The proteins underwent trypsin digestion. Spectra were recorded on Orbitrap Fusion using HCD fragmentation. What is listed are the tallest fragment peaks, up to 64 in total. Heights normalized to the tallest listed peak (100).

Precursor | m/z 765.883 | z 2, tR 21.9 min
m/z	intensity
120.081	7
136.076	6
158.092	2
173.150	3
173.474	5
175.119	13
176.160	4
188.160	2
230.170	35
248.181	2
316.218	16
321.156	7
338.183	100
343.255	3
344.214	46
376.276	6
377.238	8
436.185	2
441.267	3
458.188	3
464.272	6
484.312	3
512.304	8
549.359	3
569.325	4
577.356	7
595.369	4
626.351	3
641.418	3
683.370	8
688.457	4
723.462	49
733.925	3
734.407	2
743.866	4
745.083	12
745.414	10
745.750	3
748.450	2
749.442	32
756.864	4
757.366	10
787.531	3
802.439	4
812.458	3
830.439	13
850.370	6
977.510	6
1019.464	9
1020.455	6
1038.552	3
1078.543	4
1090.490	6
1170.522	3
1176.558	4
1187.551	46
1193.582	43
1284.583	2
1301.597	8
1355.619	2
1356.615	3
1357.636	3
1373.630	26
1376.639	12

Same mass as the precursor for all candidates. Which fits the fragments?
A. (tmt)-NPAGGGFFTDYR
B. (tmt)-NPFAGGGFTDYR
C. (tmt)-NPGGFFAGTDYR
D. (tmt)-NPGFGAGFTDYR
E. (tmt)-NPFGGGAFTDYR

The answer is A, (tmt)-NPAGGGFFTDYR.

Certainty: almost certain
Peak labels:
y1 175.119
y2 338.183
y9 1019.464
y10 1090.490
y11 1187.551
b1 344.214
b2 441.267
b3 512.304
b4 569.325
b5 626.351
b6 683.370
b7 830.439
b8 977.510
b10 1193.582
y1-NH3 158.092
y2-NH3 321.156
y3-NH3 436.185
y11-NH3 1170.522
b10-NH3 1176.558
a1 316.218
a3 484.312
a7 802.439
parent-NH3^2 757.366
immonium F 120.081
immonium Y 136.076
intact tag 230.170